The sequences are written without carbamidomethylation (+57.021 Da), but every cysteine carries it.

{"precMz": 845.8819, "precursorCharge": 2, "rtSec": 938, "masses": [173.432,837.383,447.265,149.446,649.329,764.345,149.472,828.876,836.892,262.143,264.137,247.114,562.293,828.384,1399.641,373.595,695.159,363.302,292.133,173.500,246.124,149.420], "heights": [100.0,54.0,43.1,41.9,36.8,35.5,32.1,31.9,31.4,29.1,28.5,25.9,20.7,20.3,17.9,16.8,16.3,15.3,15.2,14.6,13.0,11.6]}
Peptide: QYTENYKDSN[+0.9840]GKDK (confidence 90%)
Chemical formula: C71H107N19O29; Monoisotopic mass: 1689.7482 Da; Error: +0.6 ppm; Share of listed intensity explained: 48%; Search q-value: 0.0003; Order taken from the database: Q1-Y2, T3-K7, G11-K12, D13-K14
Fragment annotation:
  262.143 y2+
  447.265 y4+
  562.293 y5+
  649.329 y6+
  764.345 y7+
  1399.641 y12+
  292.133 b2+
  264.137 a2+
  836.892 parent-H2O++
  837.383 parent-NH3++

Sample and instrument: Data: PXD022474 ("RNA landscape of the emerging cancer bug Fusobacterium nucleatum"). Taxon: Fusobacterium nucleatum subsp. nucleatum ATCC 23726. Experimental condition: strain: ATCC 23726. The peptides result from digestion with trypsin. Fragmentation: HCD; instrument: Orbitrap Fusion.